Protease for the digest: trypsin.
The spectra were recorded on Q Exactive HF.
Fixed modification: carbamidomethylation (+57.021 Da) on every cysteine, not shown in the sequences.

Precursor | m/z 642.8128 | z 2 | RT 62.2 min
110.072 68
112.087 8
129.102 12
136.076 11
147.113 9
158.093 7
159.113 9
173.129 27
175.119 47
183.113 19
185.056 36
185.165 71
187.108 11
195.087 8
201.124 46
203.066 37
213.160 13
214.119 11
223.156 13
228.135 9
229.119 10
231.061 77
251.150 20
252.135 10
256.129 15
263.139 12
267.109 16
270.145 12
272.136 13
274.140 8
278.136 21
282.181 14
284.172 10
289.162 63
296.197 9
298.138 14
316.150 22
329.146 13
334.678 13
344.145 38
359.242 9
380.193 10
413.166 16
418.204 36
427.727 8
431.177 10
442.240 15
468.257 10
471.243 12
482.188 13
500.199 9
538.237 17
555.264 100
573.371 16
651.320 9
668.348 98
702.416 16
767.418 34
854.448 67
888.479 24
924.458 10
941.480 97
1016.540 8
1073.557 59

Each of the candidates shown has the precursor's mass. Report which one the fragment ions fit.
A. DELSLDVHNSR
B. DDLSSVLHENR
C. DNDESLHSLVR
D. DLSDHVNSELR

Answer: B, DDLSSVLHENR. b and y ions matched: 1 for A, 14 for B, 1 for C and 6 for D.

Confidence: 99%
Peaks accounted for:
175.119	y1
289.162	y2
418.204	y3
555.264	y4
668.348	y5
334.678	y5(2+)
767.418	y6
854.448	y7
427.727	y7(2+)
941.480	y8
471.243	y8(2+)
231.061	b2
344.145	b3
431.177	b4
158.093	y1-NH3
272.136	y2-NH3
538.237	y4-NH3
651.320	y5-NH3
924.458	y8-NH3
413.166	b4-H2O
500.199	b5-H2O
203.066	a2
316.150	a3
159.113	internal-SV-CO
173.129	internal-LS-CO
183.113	internal-LS-H2O
187.108	internal-SV
201.124	internal-LS
223.156	internal-LH-CO
229.119	internal-DL
251.150	internal-LH
256.129	internal-SSV-H2O
267.109	internal-HE
274.140	internal-SSV
380.193	internal-LHE
110.072	imm(H)
112.087	imm(R-NH3)
Further peaks fit a co-eluting peptide: LVGGAGEETIIAR, 2+, precursor 643.36. Ions: b2 213.160, y3 359.242, y5 573.371, y6 702.416, y8 888.479, y10 1016.540, y11 1073.557